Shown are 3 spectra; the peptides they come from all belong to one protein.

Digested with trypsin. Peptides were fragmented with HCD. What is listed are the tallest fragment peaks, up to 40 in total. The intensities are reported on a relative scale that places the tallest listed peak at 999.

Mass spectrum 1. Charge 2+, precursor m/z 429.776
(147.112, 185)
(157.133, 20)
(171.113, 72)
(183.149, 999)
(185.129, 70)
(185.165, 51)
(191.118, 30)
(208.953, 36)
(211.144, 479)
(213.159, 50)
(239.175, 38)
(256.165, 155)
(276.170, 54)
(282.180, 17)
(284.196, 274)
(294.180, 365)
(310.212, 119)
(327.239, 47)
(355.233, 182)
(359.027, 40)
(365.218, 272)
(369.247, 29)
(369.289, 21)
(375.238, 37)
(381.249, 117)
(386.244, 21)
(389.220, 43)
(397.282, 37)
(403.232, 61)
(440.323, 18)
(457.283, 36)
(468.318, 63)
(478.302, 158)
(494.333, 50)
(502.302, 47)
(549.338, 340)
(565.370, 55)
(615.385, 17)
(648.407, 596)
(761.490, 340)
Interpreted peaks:
183.15 → a2
648.41 → y6
211.14 → b2
294.18 → y2
761.49 → y7
549.34 → y5
284.20 → int(LVA)
365.22 → y3
147.11 → y1
355.23 → int(VALA)
478.30 → y4
256.17 → int(ALA)
310.21 → b3
381.25 → b4
171.11 → int(VA)
185.13 → int(AL)
403.23 → int(ALAF)
565.37 → b6
276.17 → y2-H2O
185.17 → int(LV-CO)
213.16 → int(LV)
494.33 → b5
397.28 → int(LVAL)
157.13 → int(AL-CO)
Potential peptides:
* PLVALAFK [99%]

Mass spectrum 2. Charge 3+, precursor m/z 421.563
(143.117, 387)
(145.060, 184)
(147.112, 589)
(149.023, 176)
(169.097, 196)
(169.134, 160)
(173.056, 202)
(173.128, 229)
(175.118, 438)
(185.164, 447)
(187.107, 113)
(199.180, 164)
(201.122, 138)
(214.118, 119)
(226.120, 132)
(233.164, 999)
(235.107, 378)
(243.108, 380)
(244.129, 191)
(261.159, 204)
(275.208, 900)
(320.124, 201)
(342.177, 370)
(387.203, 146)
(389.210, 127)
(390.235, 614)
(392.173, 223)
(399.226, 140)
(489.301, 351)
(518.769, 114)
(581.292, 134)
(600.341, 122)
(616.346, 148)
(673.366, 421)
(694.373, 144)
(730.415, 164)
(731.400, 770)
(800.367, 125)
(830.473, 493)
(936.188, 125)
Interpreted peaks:
275.21 → y2
731.40 → y6
390.24 → y3
147.11 → y1
830.47 → y7
342.18 → int(VNQ)
489.30 → y4
173.06 → b2
320.12 → b3
145.06 → a2
600.34 → y5-NH3
187.11 → y3-NH3^2
Potential peptides:
* GDFIVNQVN[+0.9840]KK [99%]

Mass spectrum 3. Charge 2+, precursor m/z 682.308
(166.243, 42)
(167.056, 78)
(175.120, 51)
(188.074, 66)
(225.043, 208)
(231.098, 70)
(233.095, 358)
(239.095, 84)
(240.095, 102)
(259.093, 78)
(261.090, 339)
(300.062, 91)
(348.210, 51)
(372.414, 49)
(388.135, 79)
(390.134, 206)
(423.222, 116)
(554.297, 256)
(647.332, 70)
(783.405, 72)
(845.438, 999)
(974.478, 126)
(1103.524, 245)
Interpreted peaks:
845.44 → y7
233.10 → a2
261.09 → b2
1103.52 → y9
390.13 → b3
974.48 → y8
423.22 → y7^2
388.14 → int(EEE)
259.09 → int(EE)
231.10 → int(TE)
647.33 → y5
175.12 → y1
Potential peptides:
* MEEEPTTEEIR [99%]

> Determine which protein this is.
Elongation factor G 2 (fusA2, Q6MP77, Bdellovibrio bacteriovorus).

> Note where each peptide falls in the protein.
MEEEPTTEEIR (234-244), PLVALAFK (310-317), GDFIVNQVNKK (339-349).

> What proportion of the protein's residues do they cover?
4% coverage, from 30 of 702 residues.